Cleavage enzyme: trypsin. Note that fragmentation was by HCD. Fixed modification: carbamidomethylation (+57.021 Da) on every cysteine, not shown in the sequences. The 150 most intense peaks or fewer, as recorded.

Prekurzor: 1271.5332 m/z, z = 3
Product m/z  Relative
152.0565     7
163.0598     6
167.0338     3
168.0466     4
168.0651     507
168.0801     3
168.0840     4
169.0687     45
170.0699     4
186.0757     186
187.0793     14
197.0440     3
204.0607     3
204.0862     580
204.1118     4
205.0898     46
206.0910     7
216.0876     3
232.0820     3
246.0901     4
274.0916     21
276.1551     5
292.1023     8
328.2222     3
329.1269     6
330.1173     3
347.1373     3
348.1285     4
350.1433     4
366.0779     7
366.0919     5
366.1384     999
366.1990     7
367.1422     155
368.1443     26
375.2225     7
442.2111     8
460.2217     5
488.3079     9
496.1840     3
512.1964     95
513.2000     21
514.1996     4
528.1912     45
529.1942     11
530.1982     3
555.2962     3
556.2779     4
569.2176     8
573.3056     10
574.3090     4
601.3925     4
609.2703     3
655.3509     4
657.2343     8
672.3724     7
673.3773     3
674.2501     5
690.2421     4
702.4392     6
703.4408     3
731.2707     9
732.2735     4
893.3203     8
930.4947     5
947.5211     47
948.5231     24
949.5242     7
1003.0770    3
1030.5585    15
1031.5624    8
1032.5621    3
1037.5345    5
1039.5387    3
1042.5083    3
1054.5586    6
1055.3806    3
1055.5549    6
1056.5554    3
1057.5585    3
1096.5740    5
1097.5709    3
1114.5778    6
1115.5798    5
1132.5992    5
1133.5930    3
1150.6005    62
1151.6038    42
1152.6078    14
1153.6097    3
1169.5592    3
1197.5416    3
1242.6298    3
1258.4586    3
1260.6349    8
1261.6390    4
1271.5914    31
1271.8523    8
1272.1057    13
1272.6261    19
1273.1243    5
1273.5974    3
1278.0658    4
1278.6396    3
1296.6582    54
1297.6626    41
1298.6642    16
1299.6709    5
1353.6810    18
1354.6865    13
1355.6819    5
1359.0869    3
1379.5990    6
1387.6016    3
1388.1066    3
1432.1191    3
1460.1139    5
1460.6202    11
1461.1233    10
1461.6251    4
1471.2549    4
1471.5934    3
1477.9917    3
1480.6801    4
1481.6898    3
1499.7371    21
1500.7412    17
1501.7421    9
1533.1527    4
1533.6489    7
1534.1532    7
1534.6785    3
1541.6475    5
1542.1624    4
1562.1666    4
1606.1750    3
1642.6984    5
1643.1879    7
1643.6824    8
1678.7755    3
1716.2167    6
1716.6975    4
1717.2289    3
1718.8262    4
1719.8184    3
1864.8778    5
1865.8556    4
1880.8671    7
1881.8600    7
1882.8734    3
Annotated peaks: none
Proposed sequence: no peptide assigned
Measured neutral mass: 3811.578 Da